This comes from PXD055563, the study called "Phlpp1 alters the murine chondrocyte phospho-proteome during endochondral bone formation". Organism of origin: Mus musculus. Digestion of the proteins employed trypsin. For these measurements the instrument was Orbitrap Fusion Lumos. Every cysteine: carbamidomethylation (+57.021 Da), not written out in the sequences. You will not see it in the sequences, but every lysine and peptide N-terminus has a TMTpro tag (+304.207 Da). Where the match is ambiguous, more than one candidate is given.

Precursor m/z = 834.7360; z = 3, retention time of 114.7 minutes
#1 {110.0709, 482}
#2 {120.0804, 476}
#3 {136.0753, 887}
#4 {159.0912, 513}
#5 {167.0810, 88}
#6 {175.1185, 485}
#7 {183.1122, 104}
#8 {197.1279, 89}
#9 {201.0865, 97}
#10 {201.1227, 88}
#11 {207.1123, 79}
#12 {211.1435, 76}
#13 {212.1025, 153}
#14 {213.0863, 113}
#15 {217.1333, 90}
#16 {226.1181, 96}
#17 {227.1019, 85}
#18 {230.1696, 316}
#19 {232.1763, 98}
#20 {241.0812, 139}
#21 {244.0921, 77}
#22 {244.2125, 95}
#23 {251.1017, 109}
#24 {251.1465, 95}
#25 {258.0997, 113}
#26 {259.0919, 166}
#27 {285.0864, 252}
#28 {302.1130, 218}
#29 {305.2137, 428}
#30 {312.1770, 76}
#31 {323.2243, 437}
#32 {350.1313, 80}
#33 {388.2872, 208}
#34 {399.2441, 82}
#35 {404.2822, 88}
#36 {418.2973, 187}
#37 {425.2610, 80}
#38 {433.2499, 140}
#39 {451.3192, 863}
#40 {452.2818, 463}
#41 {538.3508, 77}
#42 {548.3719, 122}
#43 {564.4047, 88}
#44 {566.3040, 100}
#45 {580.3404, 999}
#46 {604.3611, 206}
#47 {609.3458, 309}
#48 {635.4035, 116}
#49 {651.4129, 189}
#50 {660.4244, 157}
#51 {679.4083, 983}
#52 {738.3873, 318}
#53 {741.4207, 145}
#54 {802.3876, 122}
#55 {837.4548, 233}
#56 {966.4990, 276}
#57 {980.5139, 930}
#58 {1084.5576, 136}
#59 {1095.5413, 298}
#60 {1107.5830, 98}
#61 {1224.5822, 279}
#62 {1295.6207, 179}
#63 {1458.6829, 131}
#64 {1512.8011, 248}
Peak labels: 175.1185 -> y1+ +R, 312.1770 -> y2+ +H, 425.2610 -> y3+ +L, 802.3876 -> y6+ +ETM(ox), 452.2818 -> b1+ +F, 580.3404 -> b2+ +Q, 679.4083 -> b3+ +V, 980.5139 -> b5+ +WD, 609.3458 -> y5-CH4SO+, 738.3873 -> y6-CH4SO+, 837.4548 -> y7-CH4SO+, 966.4990 -> y8-CH4SO+, 1095.5413 -> y9-CH4SO+, 1224.5822 -> y10-CH4SO+, 1295.6207 -> y11-CH4SO+, 1458.6829 -> y12-CH4SO+, 651.4129 -> a3+, 201.0865 -> internal AE, 241.0812 -> internal EE-H2O, 259.0919 -> internal EE, 302.1130 -> internal WD, 350.1313 -> internal DYA, 110.0709 -> Imm-H, 120.0804 -> Imm-F, 136.0753 -> Imm-Y, 159.0912 -> Imm-W, 305.2137 -> intact tag
Leading candidate: FQVWDYAEEEVETM(ox)LHR, very strong
Mass error: +0.2 ppm | Share of listed intensity explained: 63% | Organism: Mus musculus | Measured neutral mass: 2501.186 Da | Order not fixed by the main ion series: W4-D5, Y6-V11, E12-M14